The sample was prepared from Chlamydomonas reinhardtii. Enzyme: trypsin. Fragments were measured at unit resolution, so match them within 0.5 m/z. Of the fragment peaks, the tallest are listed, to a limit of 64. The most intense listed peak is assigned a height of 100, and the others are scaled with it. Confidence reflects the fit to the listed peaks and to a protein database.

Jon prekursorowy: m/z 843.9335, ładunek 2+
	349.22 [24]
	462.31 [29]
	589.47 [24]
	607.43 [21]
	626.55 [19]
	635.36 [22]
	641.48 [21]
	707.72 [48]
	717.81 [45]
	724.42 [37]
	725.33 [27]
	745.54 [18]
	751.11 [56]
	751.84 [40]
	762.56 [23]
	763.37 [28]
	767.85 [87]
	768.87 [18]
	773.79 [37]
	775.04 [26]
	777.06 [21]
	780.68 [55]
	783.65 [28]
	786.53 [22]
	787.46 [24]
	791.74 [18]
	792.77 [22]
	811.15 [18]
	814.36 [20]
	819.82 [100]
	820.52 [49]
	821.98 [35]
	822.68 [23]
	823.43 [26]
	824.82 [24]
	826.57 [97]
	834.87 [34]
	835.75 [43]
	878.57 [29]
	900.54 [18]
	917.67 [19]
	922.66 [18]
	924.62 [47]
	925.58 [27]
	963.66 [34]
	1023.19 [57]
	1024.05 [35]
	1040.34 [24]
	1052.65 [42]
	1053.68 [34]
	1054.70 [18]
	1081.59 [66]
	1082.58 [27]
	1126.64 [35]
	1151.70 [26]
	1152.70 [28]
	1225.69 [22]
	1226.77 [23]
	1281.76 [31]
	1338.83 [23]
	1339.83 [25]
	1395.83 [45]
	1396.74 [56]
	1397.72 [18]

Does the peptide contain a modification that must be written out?
The answer is no.

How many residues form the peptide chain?
Residues: 14.

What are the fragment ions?
y3 (349.22), y4 (462.31), y6 (724.42), y8 (924.62), y9 (1052.65), y10 (1151.70), y12 (1395.83), b5 (635.36), b6 (763.37), b8 (963.66), b9 (1126.64), b10 (1225.69), b11 (1338.83), b6-H2O (745.54), a5 (607.43), parent-H2O++ (834.87), y8 isotope (925.58), y9 isotope (1053.68), b11 isotope (1339.83)

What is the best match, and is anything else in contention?
YKDEVQSLYVISDK
Certainty: almost certain
Competing matches: n/a

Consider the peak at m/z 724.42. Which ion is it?
What appears at m/z 724.42 is y6, namely the last 6 residues (YVISDK), charge 1+.